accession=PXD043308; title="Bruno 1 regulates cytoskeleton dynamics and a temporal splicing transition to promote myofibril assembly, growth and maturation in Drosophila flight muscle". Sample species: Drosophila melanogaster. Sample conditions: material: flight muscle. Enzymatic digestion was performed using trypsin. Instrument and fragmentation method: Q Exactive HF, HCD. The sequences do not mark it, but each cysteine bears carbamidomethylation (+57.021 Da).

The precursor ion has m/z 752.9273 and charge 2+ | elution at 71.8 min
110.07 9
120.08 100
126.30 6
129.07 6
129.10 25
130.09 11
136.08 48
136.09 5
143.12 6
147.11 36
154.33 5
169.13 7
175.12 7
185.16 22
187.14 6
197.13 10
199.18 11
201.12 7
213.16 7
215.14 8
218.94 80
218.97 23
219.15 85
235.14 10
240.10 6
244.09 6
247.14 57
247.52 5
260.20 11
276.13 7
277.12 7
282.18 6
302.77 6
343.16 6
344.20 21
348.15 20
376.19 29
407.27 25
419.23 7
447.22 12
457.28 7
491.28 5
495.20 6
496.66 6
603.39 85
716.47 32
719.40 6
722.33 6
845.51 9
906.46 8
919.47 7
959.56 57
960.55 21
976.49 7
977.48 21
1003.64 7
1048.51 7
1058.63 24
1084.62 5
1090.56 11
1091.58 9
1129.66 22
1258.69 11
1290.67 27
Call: VFQ(deam)AVNELPVFLK
Conf.: 99%
Formula: C73H113N15O19
Error: +4.2 ppm
Intensity explained: 61%
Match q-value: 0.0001
Protein match: Cytochrome c oxidase subunit 7A-like 2, isoform A (COX7AL2, Q6IHY5)
Precursor neutral mass: 1503.840 Da
Identified fragments: Imm-F = 120.08 | y1-18 = 129.10 | y1-17 = 130.09 | y1 = 147.11 | int(PV-28) = 169.13 | int(PV) = 197.13 | a2 = 219.15 | int(NE) = 244.09 | b2 = 247.14 | y2 = 260.20 | int(FQ(deam)) = 277.12 | int(VNE) = 343.16 | int(PVF) = 344.20 | int(FQ(deam)A) = 348.15 | b3 = 376.19 | y3 = 407.27 | a4 = 419.23 | b4 = 447.22 | int(LPVF) = 457.28 | y5 = 603.39 | y6 = 716.47 | y7 = 845.51 | y8 = 959.56 | y9 = 1058.63 | y10 = 1129.66 | y11 = 1258.69